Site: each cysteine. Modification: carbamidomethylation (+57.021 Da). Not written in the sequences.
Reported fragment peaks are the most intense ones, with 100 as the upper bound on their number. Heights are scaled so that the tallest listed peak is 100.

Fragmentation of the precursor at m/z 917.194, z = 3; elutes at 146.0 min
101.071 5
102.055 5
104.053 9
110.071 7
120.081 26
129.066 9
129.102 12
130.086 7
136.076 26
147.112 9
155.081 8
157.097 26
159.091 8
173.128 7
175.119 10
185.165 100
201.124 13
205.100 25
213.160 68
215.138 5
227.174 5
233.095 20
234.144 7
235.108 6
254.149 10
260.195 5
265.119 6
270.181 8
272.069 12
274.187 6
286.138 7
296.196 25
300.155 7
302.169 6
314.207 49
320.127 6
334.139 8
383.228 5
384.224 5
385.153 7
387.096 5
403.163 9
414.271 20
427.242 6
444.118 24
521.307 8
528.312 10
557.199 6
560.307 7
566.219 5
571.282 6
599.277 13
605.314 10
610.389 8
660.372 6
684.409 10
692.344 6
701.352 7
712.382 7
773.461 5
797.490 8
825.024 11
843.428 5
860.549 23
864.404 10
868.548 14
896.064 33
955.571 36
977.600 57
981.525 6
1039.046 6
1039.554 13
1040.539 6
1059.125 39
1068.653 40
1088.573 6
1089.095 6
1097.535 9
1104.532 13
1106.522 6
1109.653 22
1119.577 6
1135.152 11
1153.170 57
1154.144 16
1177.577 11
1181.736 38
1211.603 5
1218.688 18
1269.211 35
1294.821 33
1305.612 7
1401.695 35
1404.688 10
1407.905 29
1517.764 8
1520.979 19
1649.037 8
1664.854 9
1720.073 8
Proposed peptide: LVTMSTYYAAQLLLILSALRNPGLK
How sure: confident
PTMs: none
Formula: C127H213N31O34S
Calculated mass: 2748.5612 Da
Explained intensity: 66%
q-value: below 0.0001
Protein's organism: Mus musculus
Order taken from the database: L1-V2, P22-G23
Marked peaks:
mz,ion
185.17,a2
213.16,b2
1153.17,y21++
977.60,y18++
314.21,b3
1068.65,y10
1059.13,y19++
1181.74,y11
955.57,y9
1269.21,y23++
896.06,y17++
1294.82,y12
1407.91,y13
136.08,Y immonium
205.10,int. TM-CO
296.20,b3-H2O
860.55,y16++
1109.65,y20++
233.10,int. TM
414.27,y4
1520.98,y14
1218.69,y22++
868.55,y8
201.12,int. VT
129.10,y1-H2O
825.02,y15++
684.41,y6
528.31,y5
147.11,y1
104.05,M immonium
1649.04,y15
797.49,y7
155.08,int. PG
1720.07,y16
130.09,y1-NH3
173.13,int. VT-CO
427.24,b4-H2O
320.13,int. TMS
265.12,int. TY
235.11,int. YA
260.20,y2
227.17,int. LL
384.22,int. AAQL
101.07,Q immonium

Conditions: The sample is from Mus musculus. Sample conditions: genotype: wild type; material: intestine; extract: integral membrane fraction (carbonate-extracted); time: adult. Protease used: trypsin.